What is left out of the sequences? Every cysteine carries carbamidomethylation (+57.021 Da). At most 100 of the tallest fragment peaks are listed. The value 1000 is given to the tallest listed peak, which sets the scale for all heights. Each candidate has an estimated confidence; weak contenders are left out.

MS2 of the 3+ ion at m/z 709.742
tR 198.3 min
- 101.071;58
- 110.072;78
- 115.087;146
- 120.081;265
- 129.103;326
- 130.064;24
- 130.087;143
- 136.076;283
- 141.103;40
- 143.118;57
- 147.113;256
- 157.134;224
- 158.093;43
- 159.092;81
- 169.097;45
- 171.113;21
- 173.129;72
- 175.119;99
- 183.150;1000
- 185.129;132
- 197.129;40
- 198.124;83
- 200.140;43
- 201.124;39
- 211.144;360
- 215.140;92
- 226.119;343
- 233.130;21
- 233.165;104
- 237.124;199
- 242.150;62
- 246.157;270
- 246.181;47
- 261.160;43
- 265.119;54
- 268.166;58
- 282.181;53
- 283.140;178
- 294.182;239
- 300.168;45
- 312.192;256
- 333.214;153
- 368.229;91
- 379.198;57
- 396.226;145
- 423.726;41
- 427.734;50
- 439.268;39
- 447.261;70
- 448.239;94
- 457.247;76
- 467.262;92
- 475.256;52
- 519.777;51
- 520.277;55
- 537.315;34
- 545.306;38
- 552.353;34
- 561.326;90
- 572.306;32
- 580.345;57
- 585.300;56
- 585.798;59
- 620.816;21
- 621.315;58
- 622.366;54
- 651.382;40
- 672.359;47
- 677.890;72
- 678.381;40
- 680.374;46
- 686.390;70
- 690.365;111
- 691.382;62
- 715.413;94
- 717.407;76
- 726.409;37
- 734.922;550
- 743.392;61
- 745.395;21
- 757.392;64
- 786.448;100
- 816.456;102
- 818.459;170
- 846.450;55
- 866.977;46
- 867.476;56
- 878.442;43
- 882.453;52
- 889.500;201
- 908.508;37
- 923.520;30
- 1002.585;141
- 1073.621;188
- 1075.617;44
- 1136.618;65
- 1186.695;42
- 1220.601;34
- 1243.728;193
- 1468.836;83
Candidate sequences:
#1 LAPITYPQGLALAKEIDSVK: almost certain
Modified residues: none
Intensity explained: 49%
Taxon: Homo sapiens
Neutral mass: 2126.204 Da
Order taken from the database: L1-A2
Fragment ions: imm. Q at 101.07; y1-H2O+ at 129.10; y1-NH3+ at 130.09; imm. Y at 136.08; y1+ at 147.11; a2+ at 157.13; b2+ at 185.13; internal GLA at 242.15; y2+ at 246.18; b3+ at 282.18; internal PQG at 283.14; internal PIT-H2O at 294.18; internal PIT at 312.19; y3+ at 333.21; internal PQGL at 396.23; y4+ at 448.24; internal PQGLA at 467.26; internal PITY at 475.26; y10++ at 537.32; y5+ at 561.33; internal PITYP at 572.31; internal PQGLAL at 580.35; y12++ at 622.37; y6-H2O+ at 672.36; y13-NH3++ at 677.89; y13++ at 686.39; y6+ at 690.37; y14-NH3++ at 726.41; y14++ at 734.92; y15++ at 816.46; y7+ at 818.46; y16++ at 866.98; y16++ M+1 at 867.48; y8+ at 889.50; y17++ at 923.52; y9+ at 1002.59; y10+ at 1073.62; y11+ at 1186.70; y12+ at 1243.73; y14+ at 1468.84

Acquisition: Derived from Homo sapiens. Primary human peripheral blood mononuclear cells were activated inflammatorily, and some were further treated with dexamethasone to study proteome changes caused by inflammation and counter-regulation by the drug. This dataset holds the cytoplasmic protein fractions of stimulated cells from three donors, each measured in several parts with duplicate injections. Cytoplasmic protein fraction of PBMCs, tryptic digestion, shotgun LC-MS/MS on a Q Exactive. The sample: material: peripheral blood mononuclear cells; treatment: inflammatory stimulation; extract: cytoplasmic protein fraction; method: Q Exactive, shotgun LC-MS/MS. The protease here was trypsin. Peptides were fragmented with HCD.